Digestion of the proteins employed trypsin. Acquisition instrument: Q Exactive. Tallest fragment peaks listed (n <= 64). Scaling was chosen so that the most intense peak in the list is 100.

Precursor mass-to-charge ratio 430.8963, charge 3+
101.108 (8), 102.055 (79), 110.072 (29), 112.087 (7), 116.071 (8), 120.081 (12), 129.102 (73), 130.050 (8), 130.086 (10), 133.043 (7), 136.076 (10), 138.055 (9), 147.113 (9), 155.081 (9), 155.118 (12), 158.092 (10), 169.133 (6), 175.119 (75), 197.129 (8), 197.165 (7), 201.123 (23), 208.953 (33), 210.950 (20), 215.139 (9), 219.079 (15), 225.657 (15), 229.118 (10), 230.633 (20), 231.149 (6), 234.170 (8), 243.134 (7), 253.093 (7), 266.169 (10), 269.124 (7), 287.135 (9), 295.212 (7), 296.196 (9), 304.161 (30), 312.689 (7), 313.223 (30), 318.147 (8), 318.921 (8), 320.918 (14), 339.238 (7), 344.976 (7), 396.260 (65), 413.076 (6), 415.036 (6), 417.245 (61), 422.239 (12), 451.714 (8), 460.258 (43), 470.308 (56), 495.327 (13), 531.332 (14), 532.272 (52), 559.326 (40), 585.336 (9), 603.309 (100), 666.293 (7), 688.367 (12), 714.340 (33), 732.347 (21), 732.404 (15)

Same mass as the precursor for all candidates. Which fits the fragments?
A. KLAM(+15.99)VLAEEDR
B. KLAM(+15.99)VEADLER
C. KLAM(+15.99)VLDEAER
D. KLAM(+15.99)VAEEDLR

Answer: B, KLAM(+15.99)VEADLER. Matched ions (b and y): 6 for A, 11 for B, 7 for C and 7 for D.

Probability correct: 0.99
Peak identities: 101.108 -> a1, 102.055 -> imm(E), 112.087 -> imm(R-NH3), 158.092 -> y1-NH3, 175.119 -> y1, 201.123 -> int. VE-CO, 215.139 -> int. LE-CO, 219.079 -> int. AM(+15.99), 229.118 -> int. VE, 230.633 -> b4 2+, 243.134 -> int. LE, 287.135 -> y2-NH3, 295.212 -> b3-H2O, 296.196 -> b3-NH3, 304.161 -> y2, 313.223 -> b3, 318.147 -> int. AM(+15.99)V, 396.260 -> b4-CH4SO, 417.245 -> y3, 460.258 -> b4, 495.327 -> b5-CH4SO, 531.332 -> a5, 532.272 -> y4, 559.326 -> b5, 603.309 -> y5, 688.367 -> b6, 714.340 -> y6-H2O, 732.347 -> y6